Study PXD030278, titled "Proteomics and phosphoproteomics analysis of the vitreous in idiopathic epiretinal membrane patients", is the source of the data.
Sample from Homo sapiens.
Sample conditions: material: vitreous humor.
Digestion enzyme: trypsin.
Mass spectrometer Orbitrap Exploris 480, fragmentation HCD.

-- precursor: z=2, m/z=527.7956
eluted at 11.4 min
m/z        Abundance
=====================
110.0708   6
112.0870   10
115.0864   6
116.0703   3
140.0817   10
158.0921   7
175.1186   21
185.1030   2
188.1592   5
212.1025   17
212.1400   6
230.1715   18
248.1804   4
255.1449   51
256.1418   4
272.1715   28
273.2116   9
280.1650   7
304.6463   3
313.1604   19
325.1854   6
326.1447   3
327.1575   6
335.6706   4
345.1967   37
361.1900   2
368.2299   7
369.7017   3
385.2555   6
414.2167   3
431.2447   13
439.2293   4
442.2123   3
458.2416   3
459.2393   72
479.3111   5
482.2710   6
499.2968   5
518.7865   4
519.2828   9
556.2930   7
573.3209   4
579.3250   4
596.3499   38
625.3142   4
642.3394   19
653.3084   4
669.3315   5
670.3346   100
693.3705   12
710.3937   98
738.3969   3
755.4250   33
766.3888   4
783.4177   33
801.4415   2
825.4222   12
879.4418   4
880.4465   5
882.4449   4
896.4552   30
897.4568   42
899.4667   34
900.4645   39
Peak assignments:
y1: 175.1186
y2: 272.1715
y3: 385.2555
y4: 499.2968
y5: 596.3499
y6: 710.3937
b1: 345.1967
b2: 459.2393
b3: 556.2930
b4: 670.3346
b5: 783.4177
y1-NH3: 158.0921
y2-NH3: 255.1449
y3-NH3: 368.2299
y4-NH3: 482.2710
y5-NH3: 579.3250
y6-NH3: 693.3705
b2-NH3: 442.2123
b4-NH3: 653.3084
b5-NH3: 766.3888
a2: 431.2447
a4: 642.3394
a5: 755.4250
precursor-H2O 2+: 518.7865
precursor-NH3 2+: 519.2828
int. NP: 212.1025
int. PNL: 325.1854
int. NPN: 326.1447
int. NPNL: 439.2293
R-NH3 immonium: 112.0870
tag ion: 230.1715
Putative peptide: [+229.1629]-DNPNLPR
Conf.: confident, 99%
Mods: a TMT 6/10/11-plex tag on the N-terminus; Formula: C42[13C]4H76N13[15N]O14; Precursor error: -0.3 ppm; Intensity explained: 69%; Bond coverage: 6 of 6; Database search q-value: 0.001; Protein match: Albumin (ALB, P02768); Cleavage: one end was not made by the enzyme; Order taken from the database: none